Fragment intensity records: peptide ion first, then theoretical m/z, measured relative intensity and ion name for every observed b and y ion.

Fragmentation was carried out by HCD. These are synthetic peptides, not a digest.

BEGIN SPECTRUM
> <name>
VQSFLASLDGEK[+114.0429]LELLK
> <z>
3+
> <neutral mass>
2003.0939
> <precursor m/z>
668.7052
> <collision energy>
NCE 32
mz & Abund & Ion \\
228.13 & 100 & b2+ \\
1158.64 & 94 & y9+ \\
1358.75 & 61 & y11+ \\
1043.61 & 59 & y8+ \\
147.11 & 37 & y1+ \\
1429.79 & 36 & y12+ \\
615.41 & 35 & y5+ \\
715.40 & 35 & y12++ \\
888.99 & 34 & y15++ \\
857.55 & 32 & y6+ \\
771.94 & 31 & y13++ \\
1271.72 & 31 & y10+ \\
502.32 & 27 & y4+ \\
260.20 & 26 & y2+ \\
679.88 & 26 & y11++ \\
373.28 & 25 & y3+ \\
315.17 & 21 & b3+ \\
636.36 & 17 & y10++ \\
522.31 & 15 & y8++ \\
579.82 & 13 & y9++ \\
986.59 & 9 & y7+ \\
END SPECTRUM

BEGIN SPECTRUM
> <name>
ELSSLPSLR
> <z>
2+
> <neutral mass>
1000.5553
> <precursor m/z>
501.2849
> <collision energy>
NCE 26
mz & Abund & Ion \\
472.29 & 100 & y4+ \\
759.44 & 32 & y7+ \\
243.13 & 12 & b2+ \\
672.40 & 10 & y6+ \\
585.37 & 9 & y5+ \\
236.65 & 4 & y4++ \\
293.19 & 3 & y5++ \\
375.24 & 3 & y3+ \\
380.22 & 3 & y7++ \\
175.12 & 2 & y1+ \\
330.17 & 2 & b3+ \\
417.20 & 2 & b4+ \\
END SPECTRUM